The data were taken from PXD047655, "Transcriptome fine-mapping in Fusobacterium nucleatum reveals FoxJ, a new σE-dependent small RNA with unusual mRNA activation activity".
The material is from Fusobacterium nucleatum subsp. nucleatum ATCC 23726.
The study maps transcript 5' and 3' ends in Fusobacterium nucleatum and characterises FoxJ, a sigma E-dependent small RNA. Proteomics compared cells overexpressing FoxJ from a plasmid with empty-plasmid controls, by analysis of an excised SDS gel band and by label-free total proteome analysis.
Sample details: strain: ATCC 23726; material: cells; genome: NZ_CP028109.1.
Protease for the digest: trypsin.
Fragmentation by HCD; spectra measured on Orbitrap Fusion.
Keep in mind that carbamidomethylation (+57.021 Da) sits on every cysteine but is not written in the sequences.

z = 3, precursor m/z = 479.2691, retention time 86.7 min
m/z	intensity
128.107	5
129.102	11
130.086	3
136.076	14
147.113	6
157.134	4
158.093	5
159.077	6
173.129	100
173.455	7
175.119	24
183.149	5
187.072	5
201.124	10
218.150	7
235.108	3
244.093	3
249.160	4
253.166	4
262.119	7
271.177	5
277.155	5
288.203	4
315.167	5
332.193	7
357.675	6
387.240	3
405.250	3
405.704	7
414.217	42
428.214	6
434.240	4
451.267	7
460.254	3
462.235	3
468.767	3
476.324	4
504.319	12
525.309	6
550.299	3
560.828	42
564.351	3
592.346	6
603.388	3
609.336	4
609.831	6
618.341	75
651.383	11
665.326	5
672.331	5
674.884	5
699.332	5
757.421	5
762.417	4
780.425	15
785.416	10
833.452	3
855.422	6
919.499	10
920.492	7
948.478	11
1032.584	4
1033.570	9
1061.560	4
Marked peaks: a2 (173.129); y10++ (618.341); y9++ (560.828); y1 (175.119); y6 (780.425); imm(Y) (136.076); y5 (651.383); b2 (201.124); b7 (785.416); y7-NH3 (919.499); y3 (451.267); b8-NH3 (855.422); b8-NH3++ (428.214); y8++ (525.309); y10-NH3++ (609.831); DA-CO internal (159.077); y11++ (674.884); y1-NH3 (158.093); IY internal (277.155); y2-NH3 (271.177); DA internal (187.072); a7 (757.421); y8-NH3 (1032.584); IY-CO internal (249.160); y3-NH3 (434.240); y2 (288.203); y10-H2O++ (609.336); y6-H2O (762.417); y4 (564.351); y7-NH3++ (460.254); y7++ (468.767)
Best candidate: SLDALRESIYLR (prob. 0.99)
Modifications: none | Share of listed intensity explained: 65% | Backbone bonds with an ion: 11 of 11 | Protein's organism: Fusobacterium nucleatum | Stretches of unproven order: none
Likely co-fragmented peptide: KYLVVNEIFNAK [z=3] - y1 (147.113); y2 (218.150); y3 (332.193); b3 (405.250); b4 (504.319); y5 (592.346); b5 (603.388); y9 (1033.570)